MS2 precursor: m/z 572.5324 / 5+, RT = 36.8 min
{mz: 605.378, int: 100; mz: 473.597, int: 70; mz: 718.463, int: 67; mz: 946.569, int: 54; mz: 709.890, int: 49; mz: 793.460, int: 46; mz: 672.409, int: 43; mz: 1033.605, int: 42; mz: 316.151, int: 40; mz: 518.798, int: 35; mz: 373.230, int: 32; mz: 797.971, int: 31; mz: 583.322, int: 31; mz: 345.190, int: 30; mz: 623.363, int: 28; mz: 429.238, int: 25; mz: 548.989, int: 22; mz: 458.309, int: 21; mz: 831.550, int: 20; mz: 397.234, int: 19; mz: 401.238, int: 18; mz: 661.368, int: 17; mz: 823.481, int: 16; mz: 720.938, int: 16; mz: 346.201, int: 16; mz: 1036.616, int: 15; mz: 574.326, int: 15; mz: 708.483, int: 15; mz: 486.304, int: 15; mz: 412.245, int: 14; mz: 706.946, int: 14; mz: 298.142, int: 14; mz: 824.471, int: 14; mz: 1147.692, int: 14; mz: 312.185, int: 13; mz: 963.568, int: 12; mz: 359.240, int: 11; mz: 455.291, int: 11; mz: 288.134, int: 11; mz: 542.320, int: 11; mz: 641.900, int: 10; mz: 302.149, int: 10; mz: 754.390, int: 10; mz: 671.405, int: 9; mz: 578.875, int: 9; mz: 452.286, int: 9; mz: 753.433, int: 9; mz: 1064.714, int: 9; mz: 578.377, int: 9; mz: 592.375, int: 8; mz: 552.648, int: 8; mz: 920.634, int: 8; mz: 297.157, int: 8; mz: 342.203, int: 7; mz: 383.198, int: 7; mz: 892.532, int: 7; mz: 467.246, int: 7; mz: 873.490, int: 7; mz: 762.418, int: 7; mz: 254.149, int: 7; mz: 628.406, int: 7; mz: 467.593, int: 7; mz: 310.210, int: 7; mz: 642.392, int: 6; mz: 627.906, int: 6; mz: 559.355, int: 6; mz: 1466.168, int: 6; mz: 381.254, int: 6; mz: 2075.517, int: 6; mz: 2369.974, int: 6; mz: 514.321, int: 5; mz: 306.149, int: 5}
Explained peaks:
254.15 internal VPG
288.13 b3-H2O
306.15 b3
312.19 y5²⁺
346.20 y10³⁺
412.25 y7²⁺
473.60 y14³⁺
486.30 y4
518.80 y10²⁺
583.32 y11²⁺
623.36 y5
661.37 y13²⁺
671.41 b12²⁺
709.89 y14²⁺
720.94 b13²⁺
797.97 b15²⁺
823.48 y7
873.49 b8
Peptide matches:
1. GTFANIRLKNLLVPGVEGGVTVHIPTR (prob. 90%)
Monoisotopic mass: 2857.6290 Da
Precursor error: -1.2 ppm
Matched intensity: 30%
Bond coverage: 11 of 26
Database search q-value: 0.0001
Precursor neutral mass: 2857.626 Da
Order taken from the database: G1-F3, A4-L8, K9-L12, G18-V20, T21-V22, I24-R27
Likely interfering peptide: APGFPVLAAVPHIIEGK (3+, m/z 572.67): b8 753.43, y7 793.46, b9 824.47, y8 892.53, y9 963.57, y11 1147.69

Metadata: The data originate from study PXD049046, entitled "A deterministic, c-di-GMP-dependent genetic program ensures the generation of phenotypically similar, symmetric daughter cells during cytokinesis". This sample is of Myxococcus xanthus origin. Recorded for this sample: material: cells; treatment: biotin 100 µM and cephalexin 35 µg/ml; time: 4 h; medium: 1% CTT liquid medium; extract: streptavidin enrichment of biotinylated proteins, on-bead tryptic digest. Enzyme used for proteolysis: trypsin. Tandem mass spectra were obtained on Orbitrap Exploris 480 by means of HCD fragmentation.